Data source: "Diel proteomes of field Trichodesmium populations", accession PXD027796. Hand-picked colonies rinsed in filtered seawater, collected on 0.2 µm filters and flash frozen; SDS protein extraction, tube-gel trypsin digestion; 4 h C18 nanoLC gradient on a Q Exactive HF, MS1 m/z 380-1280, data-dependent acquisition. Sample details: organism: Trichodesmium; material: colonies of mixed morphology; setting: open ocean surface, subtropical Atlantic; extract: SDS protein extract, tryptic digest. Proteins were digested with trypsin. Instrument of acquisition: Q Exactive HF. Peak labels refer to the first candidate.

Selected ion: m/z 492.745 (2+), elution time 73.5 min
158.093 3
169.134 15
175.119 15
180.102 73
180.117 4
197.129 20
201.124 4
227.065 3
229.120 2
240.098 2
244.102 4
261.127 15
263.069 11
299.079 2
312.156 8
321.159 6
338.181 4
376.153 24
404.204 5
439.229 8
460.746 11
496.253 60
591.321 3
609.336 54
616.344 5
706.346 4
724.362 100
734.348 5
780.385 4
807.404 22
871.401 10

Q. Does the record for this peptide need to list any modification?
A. Yes, list oxidation on M2.

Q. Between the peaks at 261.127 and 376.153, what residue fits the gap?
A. They sit 115.026 apart, and that matches aspartate (D) (residue mass 115.027).

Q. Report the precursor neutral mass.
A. 983.475 Da, which is the difference m/z − 1.00728 multiplied by 2.

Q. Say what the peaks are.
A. 724.362 y6, 496.253 y4, 609.336 y5, 376.153 b3, 807.404 y7-CH4SO, 197.129 b2-CH4SO, 261.127 b2, 175.119 y1, 460.746 prec-CH4SO++, 263.069 int. M(+15.99)D, 871.401 y7, 439.229 y3, 312.156 b3-CH4SO, 321.159 y2-NH3, 706.346 y6-H2O, 338.181 y2, 201.124 int. DI-CO, 158.093 y1-NH3, 591.321 y5-H2O, 229.120 int. DI

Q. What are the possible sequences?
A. LM(+15.99)DIGTYR (confidence 0.99)

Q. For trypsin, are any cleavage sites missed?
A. None.

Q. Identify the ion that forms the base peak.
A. m/z 724.362, ion y6, the last 6 residues (DIGTYR), charge 1+.

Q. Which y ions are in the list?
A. y1, y2, y3, y4, y5, y6 and y7.